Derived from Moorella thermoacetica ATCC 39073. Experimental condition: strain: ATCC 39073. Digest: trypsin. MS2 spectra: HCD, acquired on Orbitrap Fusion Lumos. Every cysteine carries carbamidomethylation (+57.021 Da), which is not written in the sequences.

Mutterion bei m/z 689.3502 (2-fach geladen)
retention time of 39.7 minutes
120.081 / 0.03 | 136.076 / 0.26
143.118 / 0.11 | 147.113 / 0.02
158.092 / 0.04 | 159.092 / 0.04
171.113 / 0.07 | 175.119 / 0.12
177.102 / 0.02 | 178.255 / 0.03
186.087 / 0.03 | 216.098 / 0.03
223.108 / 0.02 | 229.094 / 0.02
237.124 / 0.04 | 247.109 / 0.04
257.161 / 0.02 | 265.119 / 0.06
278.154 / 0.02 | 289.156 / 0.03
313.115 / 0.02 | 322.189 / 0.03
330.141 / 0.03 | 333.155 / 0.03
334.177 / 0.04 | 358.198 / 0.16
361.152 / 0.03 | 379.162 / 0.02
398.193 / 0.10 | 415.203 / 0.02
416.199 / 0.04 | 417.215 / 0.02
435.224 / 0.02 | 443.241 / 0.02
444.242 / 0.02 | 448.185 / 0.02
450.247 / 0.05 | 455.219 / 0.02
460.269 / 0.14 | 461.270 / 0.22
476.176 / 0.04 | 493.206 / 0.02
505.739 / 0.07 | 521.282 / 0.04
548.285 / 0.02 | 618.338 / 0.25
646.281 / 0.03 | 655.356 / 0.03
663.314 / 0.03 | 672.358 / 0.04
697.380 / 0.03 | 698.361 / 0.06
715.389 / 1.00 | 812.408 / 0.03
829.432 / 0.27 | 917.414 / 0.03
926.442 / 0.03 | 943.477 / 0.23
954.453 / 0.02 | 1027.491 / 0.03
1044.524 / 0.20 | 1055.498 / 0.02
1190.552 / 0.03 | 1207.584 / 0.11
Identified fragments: 120.08 [Imm-F], 136.08 [Imm-Y], 143.12 [a2], 158.09 [y1-NH3], 171.11 [b2], 175.12 [y1], 216.10 [int TN], 229.09 [int NN], 237.12 [int YT-CO], 247.11 [int YT-H2O], 265.12 [int YT], 322.19 [y2], 330.14 [int TNN], 334.18 [b3], 358.20 [y7^2], 361.15 [int YTN-H2O], 379.16 [int YTN], 417.22 [b4-H2O], 435.22 [b4], 450.25 [y4], 493.21 [int YTNN], 521.28 [y5], 618.34 [y6], 646.28 [b6-NH3], 663.31 [b6], 698.36 [y7-NH3], 715.39 [y7], 812.41 [y8-NH3], 829.43 [y8], 926.44 [y9-NH3], 943.48 [y9], 1027.49 [y10-NH3], 1044.52 [y10], 1190.55 [y11-NH3], 1207.58 [y11]
Sequence: AVYTNNPPAGAFR [99%]
Mods: none
Precursor mass error: +1.6 ppm
Intensity explained: 75%
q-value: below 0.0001
Precursor neutral mass: 1376.686 Da
Order not fixed by the main ion series: A1-V2, G10-A11